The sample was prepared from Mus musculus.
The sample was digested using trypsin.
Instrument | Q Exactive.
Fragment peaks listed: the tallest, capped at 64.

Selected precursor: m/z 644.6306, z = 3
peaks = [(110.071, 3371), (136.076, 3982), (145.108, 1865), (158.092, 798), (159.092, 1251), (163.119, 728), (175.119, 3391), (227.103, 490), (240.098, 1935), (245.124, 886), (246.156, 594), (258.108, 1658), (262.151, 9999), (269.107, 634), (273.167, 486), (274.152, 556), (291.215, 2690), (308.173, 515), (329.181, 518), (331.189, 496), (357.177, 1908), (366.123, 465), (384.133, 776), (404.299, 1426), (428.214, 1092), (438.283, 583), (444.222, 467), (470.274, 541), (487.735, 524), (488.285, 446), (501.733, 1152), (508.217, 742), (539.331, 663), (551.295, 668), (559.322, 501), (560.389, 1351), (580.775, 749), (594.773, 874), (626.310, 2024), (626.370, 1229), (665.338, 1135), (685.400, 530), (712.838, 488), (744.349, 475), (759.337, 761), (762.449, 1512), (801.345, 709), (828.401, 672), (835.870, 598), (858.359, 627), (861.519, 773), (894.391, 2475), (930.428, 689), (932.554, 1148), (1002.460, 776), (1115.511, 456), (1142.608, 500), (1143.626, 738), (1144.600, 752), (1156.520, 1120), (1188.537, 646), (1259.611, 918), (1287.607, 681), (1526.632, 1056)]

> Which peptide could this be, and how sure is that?
[iTRAQ4plex]-WC[Carbamidomethyl]ERPEWVHMDSR 0.99

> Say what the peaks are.
110.071 -> imm H | 145.108 -> cleaved tag | 158.092 -> y1-NH3 | 159.092 -> imm W | 175.119 -> y1 | 227.103 -> internal PE | 245.124 -> y2-NH3 | 262.151 -> y2 | 269.107 -> internal HM | 331.189 -> b1 | 384.133 -> internal HMD | 501.733 -> b6++ | 508.217 -> y4 | 594.773 -> b7++ | 712.838 -> b9++ | 744.349 -> y6 | 759.337 -> b4-NH3 | 801.345 -> y12++ | 835.870 -> b11++ | 930.428 -> y7 | 1002.460 -> b6 | 1156.520 -> y9 | 1188.537 -> b7 | 1259.611 -> a8 | 1287.607 -> b8

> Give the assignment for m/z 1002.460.
At m/z 1002.460: b6, corresponding to the first 6 residues (WCERPE), charge 1+.

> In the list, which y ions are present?
y1, y2, y4, y6, y7, y9 and y12.

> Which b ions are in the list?
b1, b6, b7, b8, b9 and b11.